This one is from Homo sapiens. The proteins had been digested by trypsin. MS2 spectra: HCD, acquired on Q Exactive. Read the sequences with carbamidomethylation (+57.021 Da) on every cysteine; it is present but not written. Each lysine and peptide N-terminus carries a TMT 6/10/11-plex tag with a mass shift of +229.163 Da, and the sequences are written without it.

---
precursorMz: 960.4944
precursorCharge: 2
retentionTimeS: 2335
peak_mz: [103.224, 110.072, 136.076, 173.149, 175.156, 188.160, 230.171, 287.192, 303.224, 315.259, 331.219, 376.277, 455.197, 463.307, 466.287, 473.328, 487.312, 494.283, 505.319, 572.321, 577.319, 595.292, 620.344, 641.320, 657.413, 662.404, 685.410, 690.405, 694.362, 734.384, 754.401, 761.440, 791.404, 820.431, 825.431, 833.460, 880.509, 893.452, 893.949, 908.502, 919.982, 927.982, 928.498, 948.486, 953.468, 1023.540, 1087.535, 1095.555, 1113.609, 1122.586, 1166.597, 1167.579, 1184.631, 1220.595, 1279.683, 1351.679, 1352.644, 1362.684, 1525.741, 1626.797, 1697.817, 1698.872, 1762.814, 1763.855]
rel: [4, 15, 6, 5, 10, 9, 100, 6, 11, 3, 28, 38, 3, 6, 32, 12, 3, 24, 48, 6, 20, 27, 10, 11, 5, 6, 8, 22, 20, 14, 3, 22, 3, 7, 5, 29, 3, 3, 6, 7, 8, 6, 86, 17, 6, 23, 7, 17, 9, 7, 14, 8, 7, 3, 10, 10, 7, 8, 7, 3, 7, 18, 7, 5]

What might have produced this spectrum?
1. TYM[Oxidation]LAFDVNDEK | 99%

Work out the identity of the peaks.
cleaved tag at 230.171, precursor-CH4SO++ at 928.498, y2+ at 505.319, y1+ at 376.277, a2+ at 466.287, y5+ at 833.460, b1+ at 331.219, b2+ at 494.283, b7-CH4SO+ at 1023.540, b5-CH4SO+ at 761.440, b4-CH4SO+ at 690.405, b3-CH4SO+ at 577.319, y6+ at 948.486, y7+ at 1095.555, y8+ at 1166.597, y4+ at 734.384, a1+ at 303.224, b3+ at 641.320, b10-CH4SO+ at 1351.679, y3+ at 620.344, y9+ at 1279.683, b7+ at 1087.535, Imm-Y at 136.076, b4+ at 754.401, y2-H2O+ at 487.312

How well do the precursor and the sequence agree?
Compared with the calculated m/z (960.4949), the error amounts to -0.5 ppm.